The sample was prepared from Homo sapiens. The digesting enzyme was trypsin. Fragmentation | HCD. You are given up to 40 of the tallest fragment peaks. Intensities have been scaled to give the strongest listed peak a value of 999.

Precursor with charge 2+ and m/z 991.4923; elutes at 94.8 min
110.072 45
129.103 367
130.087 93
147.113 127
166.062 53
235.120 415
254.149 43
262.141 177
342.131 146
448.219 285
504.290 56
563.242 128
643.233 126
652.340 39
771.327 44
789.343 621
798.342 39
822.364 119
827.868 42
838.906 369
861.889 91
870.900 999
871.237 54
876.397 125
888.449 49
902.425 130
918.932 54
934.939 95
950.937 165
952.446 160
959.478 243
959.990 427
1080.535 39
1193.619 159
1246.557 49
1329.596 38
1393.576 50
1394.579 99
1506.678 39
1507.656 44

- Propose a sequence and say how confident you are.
  IKPHLM(ox)SQELPEDWDK
ID confidence: 99%
Alternatives: none found

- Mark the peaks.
  110.07 Imm-H
129.10 y1-H2O
130.09 y1-NH3
147.11 y1
235.12 int(PH)
262.14 y2
342.13 int(PED)
448.22 y3
563.24 y4
643.23 int(PEDWD)
771.33 y6-H2O
789.34 y6
822.36 y13(2+)
861.89 y14-H2O(2+)
870.90 y14(2+)
902.43 y7
934.94 y15(2+)
1080.54 b9
1193.62 b10
1246.56 y10
1329.60 y11-CH4SO
1393.58 y11
1506.68 y12

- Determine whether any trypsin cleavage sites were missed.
  Zero missed sites.

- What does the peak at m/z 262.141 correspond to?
  At m/z 262.141: y2, corresponding to the last 2 residues (DK), charge 1+.